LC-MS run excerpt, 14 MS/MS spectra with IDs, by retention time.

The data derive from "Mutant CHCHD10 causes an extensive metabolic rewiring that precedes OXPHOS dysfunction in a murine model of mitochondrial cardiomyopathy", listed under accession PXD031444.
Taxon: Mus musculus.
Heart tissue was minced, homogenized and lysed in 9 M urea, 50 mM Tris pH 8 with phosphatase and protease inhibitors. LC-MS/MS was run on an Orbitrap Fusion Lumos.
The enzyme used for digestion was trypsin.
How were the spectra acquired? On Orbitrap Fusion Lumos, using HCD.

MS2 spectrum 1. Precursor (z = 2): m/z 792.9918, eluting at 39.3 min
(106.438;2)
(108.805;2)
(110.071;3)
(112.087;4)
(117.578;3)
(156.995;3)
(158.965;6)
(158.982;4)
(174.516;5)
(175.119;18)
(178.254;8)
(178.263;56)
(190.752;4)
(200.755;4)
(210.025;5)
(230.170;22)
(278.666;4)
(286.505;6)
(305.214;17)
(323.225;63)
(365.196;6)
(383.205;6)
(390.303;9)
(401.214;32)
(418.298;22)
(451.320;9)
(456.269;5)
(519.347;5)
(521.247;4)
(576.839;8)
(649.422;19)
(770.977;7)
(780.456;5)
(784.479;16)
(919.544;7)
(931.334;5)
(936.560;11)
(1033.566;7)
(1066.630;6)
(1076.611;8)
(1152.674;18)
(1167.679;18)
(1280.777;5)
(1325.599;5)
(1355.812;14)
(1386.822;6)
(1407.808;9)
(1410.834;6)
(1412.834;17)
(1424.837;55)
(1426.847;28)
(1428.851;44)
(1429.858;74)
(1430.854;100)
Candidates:
1. [+304.2071]-ITFNRPTK[+304.2071] - 0.95
Mods: a TMTpro tag on the N-terminus and a TMTpro tag on K8 | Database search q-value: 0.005 | Order not fixed by the main ion series: F3-N4, P6-T7
Peaks accounted for:
451.320,y1 +K[+304.2071]
649.422,y3 +PT
1066.630,y6 +FNR
1167.679,y7 +T
418.298,b1 +[+304.2071]-I
519.347,b2 +T
780.456,b4 +FN
936.560,b5 +R
390.303,a1
784.479,prec-17^2
112.087,imm R-17
305.214,tag ion

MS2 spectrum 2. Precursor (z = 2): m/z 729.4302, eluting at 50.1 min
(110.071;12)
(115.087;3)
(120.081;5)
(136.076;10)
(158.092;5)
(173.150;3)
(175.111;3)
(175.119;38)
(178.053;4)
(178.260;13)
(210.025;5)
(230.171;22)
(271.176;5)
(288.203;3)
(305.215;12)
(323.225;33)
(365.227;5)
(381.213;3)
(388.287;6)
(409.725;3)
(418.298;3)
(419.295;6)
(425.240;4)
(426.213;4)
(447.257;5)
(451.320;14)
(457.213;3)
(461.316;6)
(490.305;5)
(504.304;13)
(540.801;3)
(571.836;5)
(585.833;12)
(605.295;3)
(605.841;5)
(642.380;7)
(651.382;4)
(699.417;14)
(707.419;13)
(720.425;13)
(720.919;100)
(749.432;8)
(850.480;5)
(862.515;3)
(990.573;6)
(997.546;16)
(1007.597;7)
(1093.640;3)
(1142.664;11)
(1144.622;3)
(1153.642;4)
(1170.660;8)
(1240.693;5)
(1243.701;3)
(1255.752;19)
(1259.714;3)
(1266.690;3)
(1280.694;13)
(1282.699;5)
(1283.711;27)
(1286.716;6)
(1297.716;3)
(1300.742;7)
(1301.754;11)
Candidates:
1. [+304.2071]-RFTGLQYLR - 0.99
Mods: a TMTpro tag on the N-terminus | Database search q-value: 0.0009 | Order not fixed by the main ion series: G4-Q6
Peaks accounted for:
175.119,y1 +R
288.203,y2 +L
749.432,y6
850.480,y7 +T
997.546,y8 +F
461.316,b1 +[+304.2071]-R
1007.597,b6
504.304,b6^2
1170.660,b7 +Y
585.833,b7^2
642.380,b8^2 +L
158.092,y1-17
271.176,y2-17
862.515,b5-17
990.573,b6-17
1153.642,b7-17
1142.664,a7
720.425,prec-18^2
720.919,prec-17^2
120.081,imm F
136.076,imm Y
305.215,tag ion

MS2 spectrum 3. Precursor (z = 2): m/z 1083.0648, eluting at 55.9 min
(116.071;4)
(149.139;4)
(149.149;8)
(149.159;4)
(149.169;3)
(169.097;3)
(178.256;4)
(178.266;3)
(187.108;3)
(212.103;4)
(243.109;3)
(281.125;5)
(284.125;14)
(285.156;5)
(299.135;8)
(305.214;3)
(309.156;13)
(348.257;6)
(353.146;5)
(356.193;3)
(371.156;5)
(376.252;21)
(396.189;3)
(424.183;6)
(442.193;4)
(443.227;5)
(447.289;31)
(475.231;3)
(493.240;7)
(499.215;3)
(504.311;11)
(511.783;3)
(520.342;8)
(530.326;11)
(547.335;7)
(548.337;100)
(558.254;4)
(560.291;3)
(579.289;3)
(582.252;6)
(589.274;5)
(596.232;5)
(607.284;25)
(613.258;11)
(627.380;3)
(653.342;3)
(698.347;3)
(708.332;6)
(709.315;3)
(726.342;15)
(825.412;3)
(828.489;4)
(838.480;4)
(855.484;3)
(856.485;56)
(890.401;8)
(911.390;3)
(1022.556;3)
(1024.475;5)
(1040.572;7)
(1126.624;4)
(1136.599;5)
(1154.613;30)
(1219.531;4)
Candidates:
1. [+304.2071]-AATPPNPSNPADSAGNLVAP - 0.90
Mods: a TMTpro tag on the N-terminus | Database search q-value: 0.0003 | Order not fixed by the main ion series: P4-N6, P7-S8, P10-V18
Peaks accounted for:
116.071,y1 +P
187.108,y2 +A
376.252,b1 +[+304.2071]-A
447.289,b2 +A
548.337,b3 +T
856.485,b6 +PPN
1040.572,b8 +PS
1154.613,b9 +N
169.097,y2-18
825.412,y9-18
530.326,b3-18
627.380,b4-18
838.480,b6-18
1022.556,b8-18
1136.599,b9-18
348.257,a1
520.342,a3
828.489,a6
1126.624,a9
212.103,int. PN
243.109,int. AGN
281.125,int. NPS-18
284.125,int. PAD
285.156,int. GNL
299.135,int. NPS
309.156,int. PPN
356.193,int. AGNL
371.156,int. PADS
396.189,int. PNPS
442.193,int. PADSA
493.240,int. PPNPS
499.215,int. PADSAG
582.252,int. PSNPAD
607.284,int. PPNPSN
305.214,tag ion

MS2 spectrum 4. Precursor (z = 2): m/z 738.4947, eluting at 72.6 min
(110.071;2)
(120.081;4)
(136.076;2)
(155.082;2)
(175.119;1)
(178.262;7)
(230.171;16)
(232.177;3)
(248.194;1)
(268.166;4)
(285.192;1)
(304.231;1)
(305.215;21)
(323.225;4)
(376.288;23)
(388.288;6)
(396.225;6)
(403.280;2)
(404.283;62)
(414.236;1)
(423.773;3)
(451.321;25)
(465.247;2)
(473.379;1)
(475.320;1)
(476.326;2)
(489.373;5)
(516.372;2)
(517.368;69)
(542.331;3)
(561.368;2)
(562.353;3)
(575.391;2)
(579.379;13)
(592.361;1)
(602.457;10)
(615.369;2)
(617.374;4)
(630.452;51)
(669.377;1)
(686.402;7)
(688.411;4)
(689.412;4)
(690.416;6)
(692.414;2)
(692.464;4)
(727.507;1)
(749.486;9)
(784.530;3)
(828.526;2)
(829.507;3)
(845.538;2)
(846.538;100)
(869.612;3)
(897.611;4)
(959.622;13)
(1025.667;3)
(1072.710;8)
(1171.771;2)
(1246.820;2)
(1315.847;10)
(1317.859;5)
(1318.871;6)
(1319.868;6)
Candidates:
1. [+304.2071]-VLLPGLQK[+304.2071] - 0.99
Mods: a TMTpro tag on the N-terminus and a TMTpro tag on K8 | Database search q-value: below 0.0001 | Order not fixed by the main ion series: none
Peaks accounted for:
451.321,y1 +K[+304.2071]
579.379,y2 +Q
692.464,y3 +L
749.486,y4 +G
846.538,y5 +P
423.773,y5^2
959.622,y6 +L
1072.710,y7 +L
404.283,b1 +[+304.2071]-V
517.368,b2 +L
630.452,b3 +L
727.507,b4 +P
784.530,b5 +G
897.611,b6 +L
1025.667,b7 +Q
561.368,y2-18
562.353,y2-17
829.507,y5-17
376.288,a1
489.373,a2
602.457,a3
869.612,a6
155.082,int. PG
268.166,int. LPG
396.225,int. PGLQ
305.215,tag ion

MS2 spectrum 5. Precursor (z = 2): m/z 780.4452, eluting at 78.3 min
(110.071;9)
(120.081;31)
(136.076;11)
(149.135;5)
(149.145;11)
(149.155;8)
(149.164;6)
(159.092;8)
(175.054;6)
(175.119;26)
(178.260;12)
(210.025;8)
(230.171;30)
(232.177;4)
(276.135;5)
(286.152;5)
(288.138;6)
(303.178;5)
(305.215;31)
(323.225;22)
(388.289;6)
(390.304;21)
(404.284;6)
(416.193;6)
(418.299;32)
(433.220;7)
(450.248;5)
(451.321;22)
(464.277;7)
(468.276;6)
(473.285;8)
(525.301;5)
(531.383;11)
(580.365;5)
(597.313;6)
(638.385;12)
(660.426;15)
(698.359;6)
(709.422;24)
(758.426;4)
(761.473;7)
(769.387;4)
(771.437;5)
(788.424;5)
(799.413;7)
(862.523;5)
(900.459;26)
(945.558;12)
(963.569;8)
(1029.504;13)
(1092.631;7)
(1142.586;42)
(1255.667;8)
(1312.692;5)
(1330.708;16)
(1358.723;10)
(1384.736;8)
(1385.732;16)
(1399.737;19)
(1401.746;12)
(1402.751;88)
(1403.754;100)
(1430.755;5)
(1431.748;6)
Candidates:
1. [+304.2071]-ILETTTFFQR - 0.99
Mods: a TMTpro tag on the N-terminus | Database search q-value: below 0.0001 | Order not fixed by the main ion series: none
Peaks accounted for:
175.119,y1 +R
303.178,y2 +Q
450.248,y3 +F
597.313,y4 +F
698.359,y5 +T
799.413,y6 +T
900.459,y7 +T
1029.504,y8 +E
1142.586,y9 +L
418.299,b1 +[+304.2071]-I
531.383,b2 +L
660.426,b3 +E
761.473,b4 +T
862.523,b5 +T
963.569,b6 +T
286.152,y2-17
433.220,y3-17
945.558,b6-18
1092.631,b7-18
390.304,a1
771.437,prec-18^2
120.081,imm F
305.215,tag ion

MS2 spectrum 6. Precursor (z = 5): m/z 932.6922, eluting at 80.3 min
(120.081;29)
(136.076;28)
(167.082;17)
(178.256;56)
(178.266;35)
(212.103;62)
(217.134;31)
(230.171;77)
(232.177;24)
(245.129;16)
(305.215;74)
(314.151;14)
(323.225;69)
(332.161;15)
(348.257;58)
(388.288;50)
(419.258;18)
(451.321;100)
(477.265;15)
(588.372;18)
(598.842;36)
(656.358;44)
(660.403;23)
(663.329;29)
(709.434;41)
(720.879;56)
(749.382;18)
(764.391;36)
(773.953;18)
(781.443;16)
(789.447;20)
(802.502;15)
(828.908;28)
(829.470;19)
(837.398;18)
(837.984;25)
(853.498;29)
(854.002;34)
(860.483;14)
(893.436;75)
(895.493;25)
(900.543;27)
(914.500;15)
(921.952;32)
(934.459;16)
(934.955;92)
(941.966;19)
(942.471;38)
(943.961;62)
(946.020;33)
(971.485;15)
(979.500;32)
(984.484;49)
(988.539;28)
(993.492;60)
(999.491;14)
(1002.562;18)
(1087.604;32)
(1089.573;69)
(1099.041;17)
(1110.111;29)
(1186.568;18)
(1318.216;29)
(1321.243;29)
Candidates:
1. [+304.2071]-GDADTK[+304.2071]DESEETVPNPFSQLTDQELEEYK[+304.2071]K[+304.2071] - 0.90
Mods: a TMTpro tag on the N-terminus, a TMTpro tag on K6, a TMTpro tag on K29 and a TMTpro tag on K30 | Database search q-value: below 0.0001 | Order not fixed by the main ion series: G1-D2, A3-D4, T5-K6, P14-N15, P16-F17, S18-Q19, L25-E26, E27-K29
Peaks accounted for:
451.321,y1 +K[+304.2071]
588.372,y4^2 +EYK[+304.2071]
709.434,y6^2 +LE
773.953,y7^2 +E
837.984,y8^2 +Q
895.493,y9^2 +D
946.020,y10^2 +T
1002.562,y11^2 +L
1110.111,y13^2 +SQ
477.265,b2 +[+304.2071]-GD
663.329,b4 +AD
598.842,b6^2 +TK[+304.2071]
656.358,b7^2 +D
720.879,b8^2 +E
764.391,b9^2 +S
828.908,b10^2 +E
893.436,b11^2 +E
943.961,b12^2 +T
993.492,b13^2 +V
1099.041,b15^2 +PN
829.470,y8-17^2
934.955,b12-18^2
984.484,b13-18^2
212.103,int. PN
217.134,int. PF-28
245.129,int. PF
314.151,int. PFS-18
332.161,int. PFS
120.081,imm F
136.076,imm Y
305.215,tag ion
Probably mixed in: [+304.2071]-NAGIEAQVWK[+304.2071]PSFC[+57.0215]FK[+304.2071] (3+), giving b4 660.403, b5 789.447, b6 860.483, b7 988.539, b8 1087.604, y6 1089.573

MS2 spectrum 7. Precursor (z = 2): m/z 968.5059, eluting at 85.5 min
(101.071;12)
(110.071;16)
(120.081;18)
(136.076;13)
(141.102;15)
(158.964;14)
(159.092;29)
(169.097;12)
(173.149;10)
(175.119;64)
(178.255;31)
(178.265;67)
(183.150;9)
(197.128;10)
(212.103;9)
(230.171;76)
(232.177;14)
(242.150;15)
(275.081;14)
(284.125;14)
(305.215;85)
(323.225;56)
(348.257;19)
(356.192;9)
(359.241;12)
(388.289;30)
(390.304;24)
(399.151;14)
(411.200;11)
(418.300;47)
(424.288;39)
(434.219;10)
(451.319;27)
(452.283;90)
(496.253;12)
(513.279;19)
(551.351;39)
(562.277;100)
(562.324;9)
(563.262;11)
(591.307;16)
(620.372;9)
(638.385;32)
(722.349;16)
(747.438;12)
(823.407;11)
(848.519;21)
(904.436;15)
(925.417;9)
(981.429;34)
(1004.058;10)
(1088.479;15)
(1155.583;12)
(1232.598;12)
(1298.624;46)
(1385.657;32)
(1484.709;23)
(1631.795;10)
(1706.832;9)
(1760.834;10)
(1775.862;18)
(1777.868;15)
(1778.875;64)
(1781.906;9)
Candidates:
1. [+304.2071]-FVSPIYFTDC[+57.0215]NLR - 0.99
Mods: a TMTpro tag on the N-terminus and carbamidomethylation on C10 | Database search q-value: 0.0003 | Order not fixed by the main ion series: P4-I5, F7-D9, C10-L12
Peaks accounted for:
175.119,y1 +R
562.277,y4 +C[+57.0215]NL
925.417,y7 +FTD
1088.479,y8 +Y
1298.624,y10 +PI
1385.657,y11 +S
1484.709,y12 +V
452.283,b1 +[+304.2071]-F
551.351,b2 +V
638.385,b3 +S
848.519,b5 +PI
620.372,b3-18
1631.795,b11-17
424.288,a1
120.081,imm F
136.076,imm Y
305.215,tag ion

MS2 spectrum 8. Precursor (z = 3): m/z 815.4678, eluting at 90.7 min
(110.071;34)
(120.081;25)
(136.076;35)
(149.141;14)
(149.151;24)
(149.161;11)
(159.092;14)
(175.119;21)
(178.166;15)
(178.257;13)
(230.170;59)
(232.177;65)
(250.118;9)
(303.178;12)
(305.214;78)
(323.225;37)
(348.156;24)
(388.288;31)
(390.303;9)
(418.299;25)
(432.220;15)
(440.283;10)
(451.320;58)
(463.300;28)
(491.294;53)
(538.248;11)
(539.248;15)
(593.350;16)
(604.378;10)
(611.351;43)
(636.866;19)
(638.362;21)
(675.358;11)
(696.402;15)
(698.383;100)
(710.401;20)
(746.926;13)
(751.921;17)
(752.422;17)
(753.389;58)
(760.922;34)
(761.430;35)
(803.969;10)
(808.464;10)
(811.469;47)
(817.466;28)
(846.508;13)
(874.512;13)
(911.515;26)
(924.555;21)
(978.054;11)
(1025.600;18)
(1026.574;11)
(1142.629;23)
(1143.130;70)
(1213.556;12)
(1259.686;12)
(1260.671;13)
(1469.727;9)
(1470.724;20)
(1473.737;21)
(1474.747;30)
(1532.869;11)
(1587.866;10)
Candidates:
1. [+304.2071]-WFDK[+304.2071]SFTLISC[+57.0215]K[+304.2071] - 0.99
Mods: a TMTpro tag on the N-terminus, a TMTpro tag on K4, carbamidomethylation on C11 and a TMTpro tag on K12 | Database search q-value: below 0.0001 | Order not fixed by the main ion series: none
Peaks accounted for:
451.320,y1 +K[+304.2071]
611.351,y2 +C[+57.0215]
698.383,y3 +S
811.469,y4 +I
924.555,y5 +L
1025.600,y6 +T
846.508,y9^2 +K[+304.2071]SF
491.294,b1 +[+304.2071]-W
638.362,b2 +F
753.389,b3 +D
593.350,b4^2 +K[+304.2071]
636.866,b5^2 +S
710.401,b6^2 +F
760.922,b7^2 +T
817.466,b8^2 +L
751.921,b7-18^2
808.464,b8-18^2
463.300,a1
120.081,imm F
159.092,imm W
305.214,tag ion
752.422,b7-18^2 M+1
761.430,b7^2 M+1

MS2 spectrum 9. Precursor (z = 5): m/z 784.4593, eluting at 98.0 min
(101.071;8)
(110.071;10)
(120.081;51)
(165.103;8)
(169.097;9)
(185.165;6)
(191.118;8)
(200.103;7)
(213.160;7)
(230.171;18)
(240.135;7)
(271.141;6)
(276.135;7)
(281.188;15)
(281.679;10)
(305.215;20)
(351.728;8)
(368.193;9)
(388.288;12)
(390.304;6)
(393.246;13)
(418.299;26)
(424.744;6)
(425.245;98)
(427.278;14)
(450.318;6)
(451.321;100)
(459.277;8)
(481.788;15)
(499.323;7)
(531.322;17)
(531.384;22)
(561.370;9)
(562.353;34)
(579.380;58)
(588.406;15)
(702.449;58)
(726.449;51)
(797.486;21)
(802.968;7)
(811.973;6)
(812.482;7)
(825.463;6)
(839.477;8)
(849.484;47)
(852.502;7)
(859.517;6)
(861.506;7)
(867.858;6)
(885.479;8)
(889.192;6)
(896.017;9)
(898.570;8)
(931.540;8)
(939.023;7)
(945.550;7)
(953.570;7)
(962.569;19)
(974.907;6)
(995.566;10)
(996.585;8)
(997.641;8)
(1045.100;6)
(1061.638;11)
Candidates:
1. [+304.2071]-LLGNM[+15.9949]IVIVLGHHLGK[+304.2071]DFTPAAQAAFQK[+304.2071] - 0.99
Mods: a TMTpro tag on the N-terminus, oxidation on M5, a TMTpro tag on K16 and a TMTpro tag on K28 | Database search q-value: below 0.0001 | Order not fixed by the main ion series: I8-H13, L14-D17, T19-A22, Q23-A24
Peaks accounted for:
451.321,y1 +K[+304.2071]
579.380,y2 +Q
726.449,y3 +F
797.486,y4 +A
996.585,y6 +QA
418.299,b1 +[+304.2071]-L
531.384,b2 +L
588.406,b3 +G
702.449,b4 +N
849.484,b5 +M[+15.9949]
962.569,b6 +I
1061.638,b7 +V
859.517,b13^2
812.482,b17^3
861.506,b18^3 +F
974.907,b22^3
561.370,y2-18
562.353,y2-17
281.679,y2-17^2
898.570,b6-64
945.550,b6-17
997.641,b7-64
390.304,a1
169.097,int. PA
185.165,int. IV-28
200.103,int. AQ
213.160,int. IV
240.135,int. PAA
271.141,int. AAQ
276.135,int. FQ
368.193,int. PAAQ
101.071,imm Q
110.071,imm H
120.081,imm F
305.215,tag ion

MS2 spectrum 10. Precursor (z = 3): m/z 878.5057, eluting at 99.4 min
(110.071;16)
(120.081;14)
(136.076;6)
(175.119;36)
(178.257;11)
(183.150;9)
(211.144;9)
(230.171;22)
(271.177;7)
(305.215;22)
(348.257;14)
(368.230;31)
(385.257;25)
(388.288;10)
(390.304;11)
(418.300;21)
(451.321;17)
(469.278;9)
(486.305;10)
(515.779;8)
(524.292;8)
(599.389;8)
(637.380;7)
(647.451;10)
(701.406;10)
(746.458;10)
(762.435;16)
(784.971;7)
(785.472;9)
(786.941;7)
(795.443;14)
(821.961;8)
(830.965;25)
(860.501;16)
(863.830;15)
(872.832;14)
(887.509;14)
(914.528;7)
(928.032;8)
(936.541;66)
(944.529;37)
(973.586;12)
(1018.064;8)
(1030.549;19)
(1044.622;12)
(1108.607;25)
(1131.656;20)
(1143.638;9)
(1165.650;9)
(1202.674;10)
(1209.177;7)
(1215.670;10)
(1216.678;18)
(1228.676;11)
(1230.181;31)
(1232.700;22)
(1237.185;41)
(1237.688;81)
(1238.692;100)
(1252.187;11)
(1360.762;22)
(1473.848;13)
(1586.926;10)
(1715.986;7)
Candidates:
1. [+304.2071]-IGTADRELIQTSALNFLTPLR - 0.99
Mods: a TMTpro tag on the N-terminus | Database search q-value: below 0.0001 | Order not fixed by the main ion series: G2-D5, P19-L20
Peaks accounted for:
175.119,y1 +R
385.257,y3 +PL
486.305,y4 +T
599.389,y5 +L
746.458,y6 +F
860.501,y7 +N
973.586,y8 +L
1044.622,y9 +A
1131.656,y10 +S
1232.700,y11 +T
1360.762,y12 +Q
1473.848,y13 +I
1586.926,y14 +L
1715.986,y15 +E
936.541,y16^2 +R
1108.607,y20^2
418.300,b1 +[+304.2071]-I
762.435,b5
524.292,b7^2 +RE
637.380,b9^2 +LI
701.406,b10^2 +Q
795.443,b12^2 +TS
830.965,b13^2 +A
887.509,b14^2 +L
944.529,b15^2 +N
1018.064,b16^2 +F
271.177,y2-17
368.230,y3-17
469.278,y4-17
1215.670,y11-17
784.971,y14-18^2
928.032,y16-17^2
1030.549,b7-17
515.779,b7-17^2
1143.638,b8-17
786.941,b12-17^2
821.961,b13-18^2
390.304,a1
872.832,prec-17^3
183.150,int. PL-28
211.144,int. PL
120.081,imm F
305.215,tag ion
785.472,y14-18^2 M+1

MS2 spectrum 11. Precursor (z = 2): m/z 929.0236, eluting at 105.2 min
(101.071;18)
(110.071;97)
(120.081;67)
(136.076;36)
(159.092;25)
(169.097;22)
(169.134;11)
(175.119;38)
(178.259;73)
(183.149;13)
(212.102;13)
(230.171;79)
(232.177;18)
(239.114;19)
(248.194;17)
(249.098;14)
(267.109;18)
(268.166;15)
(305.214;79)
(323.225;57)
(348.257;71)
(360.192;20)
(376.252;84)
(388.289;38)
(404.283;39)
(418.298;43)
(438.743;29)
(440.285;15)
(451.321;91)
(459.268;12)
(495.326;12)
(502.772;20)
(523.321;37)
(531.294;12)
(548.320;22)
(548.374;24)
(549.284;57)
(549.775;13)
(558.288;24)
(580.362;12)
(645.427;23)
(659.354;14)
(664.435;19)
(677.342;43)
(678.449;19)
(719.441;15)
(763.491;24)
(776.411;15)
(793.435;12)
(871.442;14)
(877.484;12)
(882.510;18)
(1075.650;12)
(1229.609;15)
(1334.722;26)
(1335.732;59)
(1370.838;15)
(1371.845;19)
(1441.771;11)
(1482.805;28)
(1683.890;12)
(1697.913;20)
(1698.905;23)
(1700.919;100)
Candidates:
1. [+304.2071]-AFPVYLWQPYLR - 0.99
Mods: a TMTpro tag on the N-terminus | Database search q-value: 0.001 | Order not fixed by the main ion series: P3-V4, L6-Q8, P9-L11
Peaks accounted for:
175.119,y1 +R
548.320,y4 +PYL
1334.722,y10
376.252,b1 +[+304.2071]-A
523.321,b2 +F
719.441,b4 +PV
882.510,b5 +Y
531.294,y4-17
659.354,y5-17
348.257,a1
495.326,a2
360.192,int. PVY
101.071,imm Q
120.081,imm F
136.076,imm Y
159.092,imm W
305.214,tag ion

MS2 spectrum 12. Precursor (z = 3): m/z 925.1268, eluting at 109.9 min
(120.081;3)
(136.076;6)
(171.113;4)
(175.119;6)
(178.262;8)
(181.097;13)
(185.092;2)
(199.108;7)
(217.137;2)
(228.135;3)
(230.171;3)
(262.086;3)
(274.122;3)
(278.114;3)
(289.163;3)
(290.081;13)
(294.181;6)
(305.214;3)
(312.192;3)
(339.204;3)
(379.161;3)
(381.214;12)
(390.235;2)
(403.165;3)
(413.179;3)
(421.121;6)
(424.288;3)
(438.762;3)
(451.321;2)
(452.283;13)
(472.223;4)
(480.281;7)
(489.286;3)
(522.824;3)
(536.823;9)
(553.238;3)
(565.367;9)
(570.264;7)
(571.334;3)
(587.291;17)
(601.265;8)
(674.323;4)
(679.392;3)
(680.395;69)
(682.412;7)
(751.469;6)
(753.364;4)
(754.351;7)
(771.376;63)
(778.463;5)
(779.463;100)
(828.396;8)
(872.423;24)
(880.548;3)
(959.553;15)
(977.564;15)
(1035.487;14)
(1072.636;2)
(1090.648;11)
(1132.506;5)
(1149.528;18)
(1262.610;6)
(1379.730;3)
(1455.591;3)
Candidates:
1. [+304.2071]-FIDVPTLC[+57.0215]EMLNYTPSPSNNR picked at isotope +1 - 0.90
Mods: a TMTpro tag on the N-terminus and carbamidomethylation on C8 | Order not fixed by the main ion series: P5-T6, C8-E9, P17-N19
Peaks accounted for:
175.119,y1 +R
289.163,y2 +N
587.291,y5 +PSN
674.323,y6 +S
771.376,y7 +P
872.423,y8 +T
1035.487,y9 +Y
1149.528,y10 +N
1262.610,y11 +L
452.283,b1 +[+304.2071]-F
565.367,b2 +I
680.395,b3 +D
779.463,b4 +V
977.564,b6 +PT
1090.648,b7 +L
1379.730,b9 +C[+57.0215]E
472.223,y4-18
570.264,y5-17
753.364,y7-18
754.351,y7-17
1132.506,y10-17
959.553,b6-18
1072.636,b7-18
424.288,a1
751.469,a4
171.113,int. PT-28
181.097,int. PT-18
185.092,int. PS
199.108,int. PT
228.135,int. LN
262.086,int. C[+57.0215]E-28
274.122,int. LC[+57.0215]
278.114,int. NY
290.081,int. C[+57.0215]E
294.181,int. PTL-18
312.192,int. PTL
379.161,int. NYT
403.165,int. LC[+57.0215]E
413.179,int. PSNN
421.121,int. C[+57.0215]EM
601.265,int. PTLC[+57.0215]E
120.081,imm F
136.076,imm Y
305.214,tag ion

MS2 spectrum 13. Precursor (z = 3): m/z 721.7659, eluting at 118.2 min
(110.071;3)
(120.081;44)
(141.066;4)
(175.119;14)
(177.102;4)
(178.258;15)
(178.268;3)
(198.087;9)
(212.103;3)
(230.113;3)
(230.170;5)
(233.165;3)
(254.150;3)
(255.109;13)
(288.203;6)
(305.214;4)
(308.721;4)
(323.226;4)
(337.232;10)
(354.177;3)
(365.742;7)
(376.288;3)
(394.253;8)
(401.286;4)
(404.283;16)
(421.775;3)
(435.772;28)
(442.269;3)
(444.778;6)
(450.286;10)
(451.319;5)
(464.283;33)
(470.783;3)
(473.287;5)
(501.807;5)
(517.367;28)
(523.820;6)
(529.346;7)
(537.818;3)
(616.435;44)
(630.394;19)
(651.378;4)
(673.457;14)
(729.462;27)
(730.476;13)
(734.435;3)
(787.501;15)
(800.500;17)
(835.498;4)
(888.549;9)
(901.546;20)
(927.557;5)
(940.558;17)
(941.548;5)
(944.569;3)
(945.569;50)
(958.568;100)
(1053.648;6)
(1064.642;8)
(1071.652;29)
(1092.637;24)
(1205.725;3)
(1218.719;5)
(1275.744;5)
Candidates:
1. [+304.2071]-VLVGGGTGFIGTAVTQLLR - 0.99
Mods: a TMTpro tag on the N-terminus | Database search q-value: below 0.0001 | Order not fixed by the main ion series: none
Peaks accounted for:
175.119,y1 +R
288.203,y2 +L
401.286,y3 +L
529.346,y4 +Q
630.394,y5 +T
729.462,y6 +V
800.500,y7 +A
901.546,y8 +T
958.568,y9 +G
1071.652,y10 +I
1218.719,y11 +F
1275.744,y12 +G
404.283,b1 +[+304.2071]-V
517.367,b2 +L
616.435,b3 +V
673.457,b4 +G
730.476,b5 +G
787.501,b6 +G
888.549,b7 +T
945.569,b8 +G
1092.637,b9 +F
1205.725,b10 +I
442.269,y8-18^2
940.558,y9-18
941.548,y9-17
470.783,y9-18^2
1053.648,y10-18
927.557,b8-18
376.288,a1
1064.642,a9
212.103,int. TQ-18
230.113,int. TQ
120.081,imm F
305.214,tag ion

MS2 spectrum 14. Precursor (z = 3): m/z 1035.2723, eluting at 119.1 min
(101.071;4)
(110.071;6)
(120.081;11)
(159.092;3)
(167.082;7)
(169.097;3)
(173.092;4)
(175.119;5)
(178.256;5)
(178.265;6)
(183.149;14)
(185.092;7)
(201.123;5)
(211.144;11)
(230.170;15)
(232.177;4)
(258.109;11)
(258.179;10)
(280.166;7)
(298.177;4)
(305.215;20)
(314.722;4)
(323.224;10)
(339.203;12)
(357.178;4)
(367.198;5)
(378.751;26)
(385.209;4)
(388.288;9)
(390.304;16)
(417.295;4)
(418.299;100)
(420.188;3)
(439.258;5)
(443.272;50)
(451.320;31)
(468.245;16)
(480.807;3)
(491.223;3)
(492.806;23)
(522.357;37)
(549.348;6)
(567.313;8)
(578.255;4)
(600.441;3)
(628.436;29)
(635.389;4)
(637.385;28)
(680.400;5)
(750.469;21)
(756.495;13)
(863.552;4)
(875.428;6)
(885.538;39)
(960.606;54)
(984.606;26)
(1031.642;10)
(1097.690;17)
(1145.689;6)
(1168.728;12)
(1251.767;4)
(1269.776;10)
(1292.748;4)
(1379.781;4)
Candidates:
1. [+304.2071]-IPLQEVLATPSLSASFNAPLLDAK[+304.2071] - 0.99
Mods: a TMTpro tag on the N-terminus and a TMTpro tag on K24 | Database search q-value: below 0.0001 | Order not fixed by the main ion series: P2-L3, P10-A14
Peaks accounted for:
451.320,y1 +K[+304.2071]
522.357,y2 +A
637.385,y3 +D
750.469,y4 +L
863.552,y5 +L
960.606,y6 +P
480.807,y6^2
1031.642,y7 +A
1145.689,y8 +N
1292.748,y9 +F
1379.781,y10 +S
418.299,b1 +[+304.2071]-I
628.436,b3 +PL
756.495,b4 +Q
885.538,b5 +E
984.606,b6 +V
1097.690,b7 +L
1168.728,b8 +A
1269.776,b9 +T
1251.767,b9-18
390.304,a1
600.441,a3
167.082,int. PS-18
169.097,int. AP
173.092,int. AT
183.149,int. PL-28
185.092,int. PS
201.123,int. SL
211.144,int. PL
258.109,int. QE
280.166,int. PSL-18
298.177,int. PSL
339.203,int. PLQ
357.178,int. QEV
385.209,int. PSLS
420.188,int. ASFN
439.258,int. PLLD
468.245,int. PLQE
567.313,int. PLQEV
680.400,int. PLQEVL
101.071,imm Q
120.081,imm F
305.215,tag ion